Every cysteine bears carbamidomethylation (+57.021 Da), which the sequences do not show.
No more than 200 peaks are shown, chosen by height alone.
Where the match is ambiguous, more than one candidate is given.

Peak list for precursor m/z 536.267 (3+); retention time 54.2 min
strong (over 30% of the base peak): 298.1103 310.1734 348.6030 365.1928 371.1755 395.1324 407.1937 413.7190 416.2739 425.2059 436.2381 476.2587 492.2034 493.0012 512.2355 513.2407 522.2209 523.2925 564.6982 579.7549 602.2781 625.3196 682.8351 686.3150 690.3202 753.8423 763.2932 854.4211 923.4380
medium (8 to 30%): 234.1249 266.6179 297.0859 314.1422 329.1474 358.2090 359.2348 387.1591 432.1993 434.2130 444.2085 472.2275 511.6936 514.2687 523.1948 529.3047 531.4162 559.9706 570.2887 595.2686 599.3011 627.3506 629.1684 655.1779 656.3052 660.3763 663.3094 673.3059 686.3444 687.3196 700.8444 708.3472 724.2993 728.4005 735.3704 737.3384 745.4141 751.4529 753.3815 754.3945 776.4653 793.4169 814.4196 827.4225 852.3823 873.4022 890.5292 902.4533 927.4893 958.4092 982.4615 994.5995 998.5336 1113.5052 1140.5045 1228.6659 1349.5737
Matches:
- INIHNDFQLSDYK - 0.99
Modified residues: none
Share of listed intensity explained: 18%
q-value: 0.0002
Protein's organism: Flavobacterium johnsoniae
Observed mass: 1605.779 Da
Stretches of unproven order: I1-N2, I3-F7, Y12-K13
Peak identities: 310.1734 [y2]; 407.1937 [y3-H2O]; 425.2059 [y3]; 512.2355 [y4]; 625.3196 [y5]; 690.3202 [y11++]; 735.3704 [y6-H2O]; 753.3815 [y6]; 854.4211 [b7]; 982.4615 [b8]

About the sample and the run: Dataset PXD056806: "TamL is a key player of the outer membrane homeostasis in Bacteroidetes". The sample derives from Flavobacterium johnsoniae. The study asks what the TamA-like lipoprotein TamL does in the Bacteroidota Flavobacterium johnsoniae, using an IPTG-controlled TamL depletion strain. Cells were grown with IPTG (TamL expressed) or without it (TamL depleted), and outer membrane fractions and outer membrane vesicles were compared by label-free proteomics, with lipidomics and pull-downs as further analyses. Conditions of this sample: medium: CYE medium. Digestion: trypsin. Acquisition instrument: timsTOF Pro.